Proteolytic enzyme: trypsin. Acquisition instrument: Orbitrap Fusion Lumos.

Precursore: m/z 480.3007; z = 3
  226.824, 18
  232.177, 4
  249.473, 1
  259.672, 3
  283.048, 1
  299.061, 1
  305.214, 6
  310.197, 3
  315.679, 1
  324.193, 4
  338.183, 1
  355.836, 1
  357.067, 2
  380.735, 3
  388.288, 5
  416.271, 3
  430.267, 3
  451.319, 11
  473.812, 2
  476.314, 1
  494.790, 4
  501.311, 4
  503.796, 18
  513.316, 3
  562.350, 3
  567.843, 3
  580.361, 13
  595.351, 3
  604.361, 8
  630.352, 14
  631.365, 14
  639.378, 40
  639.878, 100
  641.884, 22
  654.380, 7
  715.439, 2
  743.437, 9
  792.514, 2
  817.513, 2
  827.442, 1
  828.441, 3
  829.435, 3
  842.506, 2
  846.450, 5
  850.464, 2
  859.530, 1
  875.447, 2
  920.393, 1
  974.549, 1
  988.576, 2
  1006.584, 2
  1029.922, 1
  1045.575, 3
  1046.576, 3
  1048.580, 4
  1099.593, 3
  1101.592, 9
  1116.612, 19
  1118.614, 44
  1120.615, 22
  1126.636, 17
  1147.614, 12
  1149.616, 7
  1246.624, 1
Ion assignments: y1 +K(tmtpro) = 451.319, y2 +E = 580.361, y4 +LV = 792.514, b2^2 +(tmtpro)-GR = 259.672, b3^2 +E = 324.193, b4^2 +L = 380.735, b5 +V = 859.530, b5^2 = 430.267, b6 +E = 988.576, b6^2 = 494.790, y2-H2O = 562.350, b2-NH3 = 501.311, b3-NH3 = 630.352, b3-NH3^2 = 315.679, b4-NH3 = 743.437, b5-NH3 = 842.506, intact tag = 305.214
Sequence: (tmtpro)-GRELVEK(tmtpro) 99%
PTMs: a TMTpro tag on the N-terminus and a TMTpro tag on K7
Formula: C51[13C]14H113N13[15N]4O18
Calculated monoisotopic mass: 1437.8801 Da
Intensity explained: 17%
Bond coverage: 5 of 6
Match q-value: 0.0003
Order not shown by the fragments: G1-R2